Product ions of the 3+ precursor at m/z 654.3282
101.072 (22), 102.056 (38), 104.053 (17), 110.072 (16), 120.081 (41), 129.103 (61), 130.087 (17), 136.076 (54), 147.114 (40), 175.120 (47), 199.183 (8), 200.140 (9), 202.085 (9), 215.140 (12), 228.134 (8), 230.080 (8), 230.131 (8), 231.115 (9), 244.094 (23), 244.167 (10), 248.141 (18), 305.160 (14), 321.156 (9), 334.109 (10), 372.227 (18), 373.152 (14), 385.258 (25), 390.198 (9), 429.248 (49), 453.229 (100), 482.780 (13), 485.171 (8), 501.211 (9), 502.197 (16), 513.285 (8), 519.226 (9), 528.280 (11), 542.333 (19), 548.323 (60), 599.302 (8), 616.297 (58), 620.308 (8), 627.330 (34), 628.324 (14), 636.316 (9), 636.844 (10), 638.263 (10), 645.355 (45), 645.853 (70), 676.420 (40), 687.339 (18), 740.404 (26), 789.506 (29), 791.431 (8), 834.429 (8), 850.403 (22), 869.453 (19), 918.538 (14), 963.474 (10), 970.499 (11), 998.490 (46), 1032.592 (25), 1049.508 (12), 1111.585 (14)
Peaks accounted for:
| m/z | ion |
|---|---|
| 102.056 | E immonium |
| 129.103 | y1-H2O+ |
| 130.087 | y1-NH3+ |
| 136.076 | Y immonium |
| 147.114 | y1+ |
| 248.141 | b4-H2O++ |
| 305.160 | b5-H2O++ |
| 390.198 | y3+ |
| 513.285 | b4+ |
| 616.297 | y5+ |
| 627.330 | b5+ |
| 687.339 | y6+ |
| 740.404 | b6+ |
| 850.403 | y7+ |
| 869.453 | b7+ |
| 963.474 | y8+ |
| 970.499 | a8+ |
| 998.490 | b8+ |
| 1111.585 | b9+ |
Call: RNELNLEELYAPENEK
Estimated confidence: 99%
Other possibilities: n/a
Mods: none
Formula: C84H133N23O31
Calculated monoisotopic mass: 1959.9538 Da
Explained intensity: 36%
Bonds covered: 10 of 15
Measured neutral mass: 1959.963 Da

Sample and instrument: Species: Saccharomyces cerevisiae. Digestion was done with trypsin. The method of fragmentation was HCD.